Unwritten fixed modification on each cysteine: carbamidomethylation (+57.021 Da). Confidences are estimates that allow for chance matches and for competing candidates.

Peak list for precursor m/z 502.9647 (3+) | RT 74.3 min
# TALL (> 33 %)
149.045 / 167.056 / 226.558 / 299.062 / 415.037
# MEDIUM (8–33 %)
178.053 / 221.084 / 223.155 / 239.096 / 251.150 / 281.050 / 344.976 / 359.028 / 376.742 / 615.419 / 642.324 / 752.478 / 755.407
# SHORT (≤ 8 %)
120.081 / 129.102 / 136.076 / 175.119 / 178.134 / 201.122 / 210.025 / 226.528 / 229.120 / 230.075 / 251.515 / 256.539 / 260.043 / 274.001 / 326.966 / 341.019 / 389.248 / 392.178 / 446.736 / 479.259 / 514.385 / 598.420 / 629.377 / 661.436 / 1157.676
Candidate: HIVEYLHLLTLR
Match probability: 99%
Modified residues: none | Calculated mass: 1505.8718 Da | Explained intensity: 25% | Observed mass: 1505.872 Da | Order taken from the database: H1-I2, T10-L11
Assigned peaks:
223.155	a2
615.419	y5
251.150	b2
752.478	y6
642.324	b5
376.742	y6 2+
755.407	b6
446.736	b7 2+
479.259	b4
175.119	y1
136.076	imm. Y
389.248	y3
392.178	VEY internal
1157.676	y9

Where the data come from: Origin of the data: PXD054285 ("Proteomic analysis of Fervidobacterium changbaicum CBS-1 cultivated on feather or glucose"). Species sampled: Fervidobacterium changbaicum. The sample: strain: CBS-1; genome: CP026721. The protease used was trypsin. Instrument of acquisition: Orbitrap Exploris 480.